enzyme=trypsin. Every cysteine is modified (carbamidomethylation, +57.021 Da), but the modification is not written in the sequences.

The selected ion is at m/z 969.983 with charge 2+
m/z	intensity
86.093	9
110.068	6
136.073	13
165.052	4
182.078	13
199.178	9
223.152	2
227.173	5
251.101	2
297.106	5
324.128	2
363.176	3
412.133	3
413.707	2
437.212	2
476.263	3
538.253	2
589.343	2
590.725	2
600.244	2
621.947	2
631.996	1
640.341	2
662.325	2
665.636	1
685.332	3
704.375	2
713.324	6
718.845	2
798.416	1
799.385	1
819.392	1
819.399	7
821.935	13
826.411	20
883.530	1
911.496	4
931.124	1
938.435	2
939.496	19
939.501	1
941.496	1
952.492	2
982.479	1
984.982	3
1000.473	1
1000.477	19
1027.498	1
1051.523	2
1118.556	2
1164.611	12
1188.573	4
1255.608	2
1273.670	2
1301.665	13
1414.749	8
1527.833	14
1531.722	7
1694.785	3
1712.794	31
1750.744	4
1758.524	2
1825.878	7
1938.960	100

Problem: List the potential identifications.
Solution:
1. LLFEHGEIPQHIIDDY (0.99)

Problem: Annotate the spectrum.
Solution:
m/z 1938.960: p
m/z 1712.794: y14
m/z 826.411: b7
m/z 939.496: b8
m/z 1527.833: b13
m/z 821.935: b14++
m/z 136.073: Y immonium
m/z 1301.665: b11
m/z 1164.611: b10
m/z 199.178: a2
m/z 1414.749: b12
m/z 1825.878: y15
m/z 297.106: y2
m/z 227.173: b2
m/z 911.496: a8
m/z 476.263: int IPQH
m/z 1694.785: y14-H2O
m/z 363.176: int PQH
m/z 412.133: y3
m/z 704.375: int PQHIID
m/z 1273.670: a11
m/z 589.343: int PQHII
m/z 324.128: int EHG
m/z 718.845: y12++
m/z 437.212: int HGEI
m/z 640.341: b5
m/z 798.416: a7
m/z 1000.473: y8

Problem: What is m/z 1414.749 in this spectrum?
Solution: The peak at m/z 1414.749 is b12: the first 12 residues (LLFEHGEIPQHI), charge 1+.